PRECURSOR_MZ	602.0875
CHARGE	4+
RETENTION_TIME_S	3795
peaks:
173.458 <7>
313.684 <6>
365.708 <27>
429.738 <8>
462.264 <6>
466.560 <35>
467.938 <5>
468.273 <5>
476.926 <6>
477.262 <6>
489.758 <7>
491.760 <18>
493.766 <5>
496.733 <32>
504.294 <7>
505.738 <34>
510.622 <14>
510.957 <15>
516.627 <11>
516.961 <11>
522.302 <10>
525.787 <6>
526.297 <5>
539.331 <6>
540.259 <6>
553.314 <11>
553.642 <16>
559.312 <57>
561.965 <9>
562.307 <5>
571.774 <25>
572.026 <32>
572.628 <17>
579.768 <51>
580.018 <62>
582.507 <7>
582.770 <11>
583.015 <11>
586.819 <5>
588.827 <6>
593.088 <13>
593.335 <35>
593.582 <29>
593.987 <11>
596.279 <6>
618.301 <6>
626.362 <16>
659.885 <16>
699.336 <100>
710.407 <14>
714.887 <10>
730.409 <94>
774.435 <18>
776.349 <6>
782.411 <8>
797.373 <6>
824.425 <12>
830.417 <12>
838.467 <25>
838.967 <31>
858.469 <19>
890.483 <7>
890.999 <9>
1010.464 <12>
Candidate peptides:
#1 RTPALSPQRPLTTQQPQSGTLK, probability 0.90
Elemental formula: C103H177N33O33; Theoretical neutral mass: 2404.3187 Da; Mass error: +0.9 ppm; Explained intensity: 34%; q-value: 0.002; Protein match: Synapsin-2 (Syn2, Q64332); Position in protein: 421-442; Species: Mus musculus; Cleavage: one end was not made by the enzyme; Residues the ladder does not order: R1-L5, P7-R9, P10-T12, P16-K22
Labelled peaks:
730.409 → y7+
365.708 → y7++
858.469 → y8+
429.738 → y8++
493.766 → y9++
890.483 → y16++
539.331 → b5+
626.362 → b6+
313.684 → b6++
504.294 → b9++
659.885 → b12++
710.407 → b13++
774.435 → b14++
516.627 → b14+++
838.467 → b15++
559.312 → b15+++
522.302 → b5-NH3+
516.961 → b14+++ iso1
838.967 → b15++ iso1

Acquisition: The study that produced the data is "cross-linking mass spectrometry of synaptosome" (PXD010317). Biological source: Mus musculus. enzyme=trypsin. The fragmentation method was CID, and the measurements were made on LTQ Orbitrap Elite.